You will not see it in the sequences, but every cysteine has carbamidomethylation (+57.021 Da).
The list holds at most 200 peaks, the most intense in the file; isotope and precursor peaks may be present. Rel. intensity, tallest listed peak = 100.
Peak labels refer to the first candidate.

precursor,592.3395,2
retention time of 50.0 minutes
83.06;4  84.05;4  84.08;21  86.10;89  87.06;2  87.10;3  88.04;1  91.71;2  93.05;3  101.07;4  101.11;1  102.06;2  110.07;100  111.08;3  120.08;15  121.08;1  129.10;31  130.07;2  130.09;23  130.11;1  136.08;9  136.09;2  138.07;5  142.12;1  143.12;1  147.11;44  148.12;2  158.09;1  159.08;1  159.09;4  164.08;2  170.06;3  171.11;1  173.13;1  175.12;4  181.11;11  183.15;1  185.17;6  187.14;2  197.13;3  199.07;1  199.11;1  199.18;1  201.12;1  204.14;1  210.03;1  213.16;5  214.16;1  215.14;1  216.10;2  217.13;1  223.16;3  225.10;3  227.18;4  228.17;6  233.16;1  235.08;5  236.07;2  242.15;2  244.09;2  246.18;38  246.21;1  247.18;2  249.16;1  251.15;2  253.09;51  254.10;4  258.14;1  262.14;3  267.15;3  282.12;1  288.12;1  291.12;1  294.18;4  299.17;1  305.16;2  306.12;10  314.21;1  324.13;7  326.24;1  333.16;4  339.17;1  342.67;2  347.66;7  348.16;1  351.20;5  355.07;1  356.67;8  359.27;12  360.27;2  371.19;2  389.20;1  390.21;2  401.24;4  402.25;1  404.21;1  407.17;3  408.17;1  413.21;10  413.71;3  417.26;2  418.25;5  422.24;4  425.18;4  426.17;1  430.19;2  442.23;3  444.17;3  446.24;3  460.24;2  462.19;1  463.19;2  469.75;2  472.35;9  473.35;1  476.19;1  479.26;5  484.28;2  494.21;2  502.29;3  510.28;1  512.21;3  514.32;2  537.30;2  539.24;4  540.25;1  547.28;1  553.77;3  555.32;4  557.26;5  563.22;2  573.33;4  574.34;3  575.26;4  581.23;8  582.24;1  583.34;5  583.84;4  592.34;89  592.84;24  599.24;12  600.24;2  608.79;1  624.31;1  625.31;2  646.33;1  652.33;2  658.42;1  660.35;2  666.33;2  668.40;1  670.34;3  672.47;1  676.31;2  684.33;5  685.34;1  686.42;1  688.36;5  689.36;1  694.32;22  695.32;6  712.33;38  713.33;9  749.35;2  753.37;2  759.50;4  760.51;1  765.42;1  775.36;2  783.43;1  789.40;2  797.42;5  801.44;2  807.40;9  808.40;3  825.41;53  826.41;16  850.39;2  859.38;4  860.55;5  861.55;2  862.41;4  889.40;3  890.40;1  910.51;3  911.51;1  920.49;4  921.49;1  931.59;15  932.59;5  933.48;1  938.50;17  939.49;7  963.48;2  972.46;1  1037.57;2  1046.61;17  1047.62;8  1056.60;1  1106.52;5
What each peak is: y1 +K 147.11, y2 +V 246.18, y3 +I 359.27, y4 +L 472.35, y6 +SI 672.47, y7 +S 759.50, y8 +T 860.55, y9 +A 931.59, y10 +D 1046.61, b2 +HD 253.09, b3 +A 324.13, b4 +T 425.18, b5 +S 512.21, b6 +S 599.24, b7 +I 712.33, b7 2+ 356.67, b8 +L 825.41, b8 2+ 413.21, b9 +I 938.50, b9 2+ 469.75, b10 +V 1037.57, y1-H2O 129.10, y1-NH3 130.09, y2-H2O 228.17, b2-H2O 235.08, b3-H2O 306.12, b4-H2O 407.17, b5-H2O 494.21, b6-H2O 581.23, b6-H2O 2+ 291.12, b7-H2O 694.32, b7-H2O 2+ 347.66, b8-H2O 807.40, b8-H2O 2+ 404.21, b9-H2O 920.49, b10-H2O 2+ 510.28, a2 225.10, a7 684.33, a8 797.42, precursor-H2O 2+ 583.34, internal SI-CO 173.13, internal IV-CO 185.17, internal IL-CO 199.18, internal SI 201.12, internal IV 213.16, internal IL 227.18, internal DAT 288.12, internal SIL 314.21, internal LIV 326.24, internal TSSI 389.20, internal SSIL 401.24, immonium K-NH3 84.08, immonium L/I 86.10, immonium D 88.04, immonium K 101.11, immonium H 110.07, immonium L/I isotope 87.10, immonium H isotope 111.08, y1-H2O isotope 130.11, y1 isotope 148.12, y2 isotope 247.18, b2 isotope 254.10, b7-H2O 2+ isotope 348.16, y3 isotope 360.27, internal SSIL isotope 402.25, b4-H2O isotope 408.17, b8 2+ isotope 413.71, y4 isotope 473.35, b6-H2O isotope 582.24, precursor-H2O 2+ isotope 583.84, b6 isotope 600.24, a7 isotope 685.34, b7-H2O isotope 695.32, b7 isotope 713.33, y7 isotope 760.51, b8-H2O isotope 808.40, b8 isotope 826.41, y8 isotope 861.55, b9-H2O isotope 921.49, y9 isotope 932.59, y10 isotope 1047.62
First choice: HDATSSILIVK 99%
Formula: C52H90N14O17 | Error: +3.0 ppm | Matched intensity: 67% | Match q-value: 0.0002 | Protein match: Putative lipoprotein (PBR_1957, D8DWC7) | Species: Segatella baroniae

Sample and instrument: organism=Segatella baroniae B14. Recorded for this sample: strain: B14; material: cells; medium: M2-B. Digestion protease: trypsin. Instrument: Q Exactive HF; fragmentation: HCD.